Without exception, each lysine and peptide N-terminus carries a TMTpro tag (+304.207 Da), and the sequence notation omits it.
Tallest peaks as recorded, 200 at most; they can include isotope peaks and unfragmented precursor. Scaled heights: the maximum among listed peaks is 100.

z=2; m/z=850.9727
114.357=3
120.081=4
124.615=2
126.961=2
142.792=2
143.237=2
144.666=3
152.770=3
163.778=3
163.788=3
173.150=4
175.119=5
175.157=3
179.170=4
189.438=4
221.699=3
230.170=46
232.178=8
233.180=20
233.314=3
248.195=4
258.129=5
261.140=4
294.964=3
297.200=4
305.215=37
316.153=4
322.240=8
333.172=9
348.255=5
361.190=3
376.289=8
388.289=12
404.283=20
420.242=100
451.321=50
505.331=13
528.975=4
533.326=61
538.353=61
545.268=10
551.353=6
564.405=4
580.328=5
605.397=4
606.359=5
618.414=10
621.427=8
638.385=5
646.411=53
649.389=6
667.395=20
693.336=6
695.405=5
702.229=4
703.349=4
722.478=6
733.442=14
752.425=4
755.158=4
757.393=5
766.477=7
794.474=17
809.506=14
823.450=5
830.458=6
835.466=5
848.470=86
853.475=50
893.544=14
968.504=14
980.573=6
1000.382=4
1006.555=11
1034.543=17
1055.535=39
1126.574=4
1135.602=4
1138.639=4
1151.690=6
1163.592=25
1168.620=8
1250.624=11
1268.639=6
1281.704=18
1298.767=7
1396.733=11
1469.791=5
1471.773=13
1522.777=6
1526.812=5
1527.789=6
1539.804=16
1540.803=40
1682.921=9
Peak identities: 451.321: y1 | 538.353: y2 | 667.395: y3 | 853.475: y4 | 968.504: y5 | 1055.535: y6 | 1168.620: y7 | 1281.704: y8 | 420.242: b1 | 533.326: b2 | 646.411: b3 | 733.442: b4 | 848.470: b5 | 1034.543: b6 | 1163.592: b7 | 1250.624: b8 | 649.389: y3-18 | 835.466: y4-18 | 830.458: b5-18 | 505.331: a2 | 618.414: a3 | 1006.555: a6 | 1135.602: a7 | 316.153: internal-ISD | 305.215: whole tag
First choice: DLISDWESK (prob. 99%)
Modifications: only the fixed ones | Elemental formula: C64[13C]14H123N13[15N]4O24 | Calculated monoisotopic mass: 1699.9278 Da | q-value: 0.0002 | Measured neutral mass: 1699.931 Da | Order taken from the database: none

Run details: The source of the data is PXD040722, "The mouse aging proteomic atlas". The analysed material came from Mus musculus. Sample conditions: strain: C57BL/6J; genotype: wild type; mixed in run: ages 6, 15, 24 and 30 months. Enzyme used for proteolysis: trypsin. Measurements were performed with Orbitrap Fusion Lumos as the instrument.